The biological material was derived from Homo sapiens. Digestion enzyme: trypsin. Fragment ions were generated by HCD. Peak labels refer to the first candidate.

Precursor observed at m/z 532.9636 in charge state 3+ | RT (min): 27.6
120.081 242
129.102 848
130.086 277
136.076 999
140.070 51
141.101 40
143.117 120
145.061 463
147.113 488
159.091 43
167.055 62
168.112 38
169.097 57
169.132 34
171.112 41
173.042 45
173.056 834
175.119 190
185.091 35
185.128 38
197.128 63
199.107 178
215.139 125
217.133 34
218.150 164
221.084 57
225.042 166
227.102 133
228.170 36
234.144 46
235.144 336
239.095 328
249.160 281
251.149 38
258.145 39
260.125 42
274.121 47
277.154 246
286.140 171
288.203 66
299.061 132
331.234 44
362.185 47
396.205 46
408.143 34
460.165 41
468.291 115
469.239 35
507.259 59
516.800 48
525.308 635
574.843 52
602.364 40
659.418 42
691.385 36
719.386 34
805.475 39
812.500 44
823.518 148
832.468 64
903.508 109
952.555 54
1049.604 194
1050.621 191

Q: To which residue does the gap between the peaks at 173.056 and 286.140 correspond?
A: A difference of 113.084 is observed; it matches leucine or isoleucine (L/I), residue mass 113.084.

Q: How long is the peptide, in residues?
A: Residue count: 13.

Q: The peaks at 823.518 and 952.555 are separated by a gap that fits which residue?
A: Measured gap 129.037 versus residue mass 129.043: a match to glutamate (E).

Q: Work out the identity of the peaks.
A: 136.08 [Y immonium]; 129.10 [y(1)-H2O]; 173.06 [b(1)]; 525.31 [y(9)^2]; 147.11 [y(1)]; 145.06 [a(1)]; 249.16 [int LY-CO]; 130.09 [y(1)-NH3]; 277.15 [int LY]; 1049.60 [y(9)]; 199.11 [int PE-CO]; 286.14 [b(2)]; 218.15 [y(2)]; 823.52 [y(7)]; 227.10 [int PE]; 468.29 [y(4)]; 197.13 [int VP]; 952.56 [y(8)]; 574.84 [y(10)^2]; 516.80 [y(9)-NH3^2]; 331.23 [y(3)]; 258.15 [a(2)]; 251.15 [int LH]; 185.13 [int LA]; 469.24 [int PENK]; 169.13 [int VP-CO]; 719.39 [int PENKLH]

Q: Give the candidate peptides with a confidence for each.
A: [Carbamyl]-ELYVPENKLHLAK - 0.99

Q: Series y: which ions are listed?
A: y1, y2, y3, y4, y7, y8, y9 and y10.

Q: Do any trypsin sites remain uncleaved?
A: Number missed: 1, directly after K8.

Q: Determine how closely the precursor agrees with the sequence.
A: The calculated m/z equals 532.9630; accordingly, the error equals +1.1 ppm.

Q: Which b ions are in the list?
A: b1 and b2.